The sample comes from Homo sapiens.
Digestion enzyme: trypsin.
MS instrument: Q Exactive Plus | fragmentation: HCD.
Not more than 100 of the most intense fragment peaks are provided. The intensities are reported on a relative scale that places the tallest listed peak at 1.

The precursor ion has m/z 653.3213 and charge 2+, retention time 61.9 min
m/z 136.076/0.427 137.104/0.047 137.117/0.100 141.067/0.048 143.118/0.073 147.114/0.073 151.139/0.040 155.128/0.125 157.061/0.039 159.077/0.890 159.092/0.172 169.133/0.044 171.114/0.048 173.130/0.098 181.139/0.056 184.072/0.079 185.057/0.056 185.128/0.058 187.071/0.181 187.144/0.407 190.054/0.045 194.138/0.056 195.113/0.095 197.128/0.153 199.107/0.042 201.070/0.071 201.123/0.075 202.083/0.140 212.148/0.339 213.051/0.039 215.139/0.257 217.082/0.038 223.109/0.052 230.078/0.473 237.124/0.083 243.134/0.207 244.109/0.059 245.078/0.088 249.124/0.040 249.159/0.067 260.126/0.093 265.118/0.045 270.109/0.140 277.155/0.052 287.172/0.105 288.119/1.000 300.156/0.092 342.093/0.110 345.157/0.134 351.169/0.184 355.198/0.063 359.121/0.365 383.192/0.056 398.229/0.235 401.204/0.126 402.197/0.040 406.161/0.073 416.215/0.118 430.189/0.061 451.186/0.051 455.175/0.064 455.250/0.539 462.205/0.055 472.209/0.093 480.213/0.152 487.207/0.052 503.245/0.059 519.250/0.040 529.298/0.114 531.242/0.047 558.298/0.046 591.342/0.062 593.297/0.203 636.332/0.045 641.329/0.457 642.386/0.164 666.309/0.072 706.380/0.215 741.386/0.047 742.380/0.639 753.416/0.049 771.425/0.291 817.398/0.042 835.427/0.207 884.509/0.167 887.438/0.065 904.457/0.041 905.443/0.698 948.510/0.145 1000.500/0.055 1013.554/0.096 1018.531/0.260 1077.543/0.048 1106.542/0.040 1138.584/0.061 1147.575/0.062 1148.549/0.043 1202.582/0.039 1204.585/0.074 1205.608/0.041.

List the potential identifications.
TGELYTWGWGK(+8.01)
Conf.: 0.99

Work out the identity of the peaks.
155.128 y1, 212.148 y2, 398.229 y3, 455.250 y4, 641.329 y5, 742.380 y6, 905.443 y7, 1018.531 y8, 1147.575 y9, 1204.585 y10, 159.077 b2, 288.119 b3, 401.204 b4, 137.117 y1-H2O, 194.138 y2-H2O, 887.438 y7-H2O, 141.067 b2-H2O, 270.109 b3-H2O, 383.192 b4-H2O, 260.126 a3, 187.071 internal GE, 215.139 internal EL-CO, 237.124 internal YT-CO, 243.134 internal EL, 244.109 internal WG, 249.159 internal LY-CO, 265.118 internal YT, 277.155 internal LY, 300.156 internal GEL, 345.157 internal TWG, 430.189 internal WGW, 487.207 internal WGWG, 136.076 imm(Y), 159.092 imm(W)

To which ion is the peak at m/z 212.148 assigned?
The identity of the m/z 212.148 peak is y2: the last 2 residues (GK), charge 1+.

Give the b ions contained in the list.
b2, b3 and b4.

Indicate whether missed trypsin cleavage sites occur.
It has none.

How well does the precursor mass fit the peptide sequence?
Expected m/z 653.3213; deviation 0.0 ppm.